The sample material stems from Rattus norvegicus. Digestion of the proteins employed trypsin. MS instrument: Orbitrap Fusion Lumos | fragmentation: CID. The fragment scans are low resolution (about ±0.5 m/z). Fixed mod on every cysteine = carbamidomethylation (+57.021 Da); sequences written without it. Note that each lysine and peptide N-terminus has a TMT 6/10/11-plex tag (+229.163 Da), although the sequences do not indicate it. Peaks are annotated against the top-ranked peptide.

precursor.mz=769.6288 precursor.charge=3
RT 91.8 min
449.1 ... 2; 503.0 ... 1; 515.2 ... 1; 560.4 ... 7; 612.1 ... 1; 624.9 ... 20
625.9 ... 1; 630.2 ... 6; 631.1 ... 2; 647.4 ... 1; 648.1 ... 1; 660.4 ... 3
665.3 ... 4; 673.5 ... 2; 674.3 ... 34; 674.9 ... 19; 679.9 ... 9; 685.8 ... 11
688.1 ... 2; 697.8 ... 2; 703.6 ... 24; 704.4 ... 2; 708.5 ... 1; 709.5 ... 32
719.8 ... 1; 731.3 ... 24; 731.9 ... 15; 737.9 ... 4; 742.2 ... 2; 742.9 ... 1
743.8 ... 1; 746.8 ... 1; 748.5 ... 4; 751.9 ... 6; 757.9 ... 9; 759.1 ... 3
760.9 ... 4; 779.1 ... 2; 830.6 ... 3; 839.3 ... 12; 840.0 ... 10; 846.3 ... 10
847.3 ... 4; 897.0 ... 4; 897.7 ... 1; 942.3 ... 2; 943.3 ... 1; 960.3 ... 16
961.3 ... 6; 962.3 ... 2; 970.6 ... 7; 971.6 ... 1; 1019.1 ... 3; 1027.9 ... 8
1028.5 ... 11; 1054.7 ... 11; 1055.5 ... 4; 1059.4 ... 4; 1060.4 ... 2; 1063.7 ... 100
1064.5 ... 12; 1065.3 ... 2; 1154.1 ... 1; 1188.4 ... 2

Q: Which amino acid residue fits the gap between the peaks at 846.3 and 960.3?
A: It works out to 114.0, which fits asparagine (N) (residue mass 114.0).

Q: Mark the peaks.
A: 1063.7 = b16²⁺, 674.3 = b9²⁺, 731.3 = b10²⁺, 624.9 = b8²⁺, 960.3 = y8, 839.3 = b12²⁺, 1054.7 = b16-H2O²⁺ or b16-NH3²⁺, 846.3 = y7, 1027.9 = b15²⁺, 560.4 = b7²⁺, 970.6 = b14²⁺, 961.3 = y8 iso1, 630.2 = y5, 847.3 = y7 iso1, 897.0 = b13²⁺, 665.3 = b9-H2O²⁺, 1059.4 = y9, 942.3 = y8-H2O, 631.1 = y5 iso1, 1060.4 = y9 iso1, 943.3 = y8-H2O iso1

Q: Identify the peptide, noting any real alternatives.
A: HCECSTDEVNSEDM[Oxidation]DAY - 99%

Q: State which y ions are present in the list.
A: y5, y7, y8 and y9.

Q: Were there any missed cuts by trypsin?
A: No, none.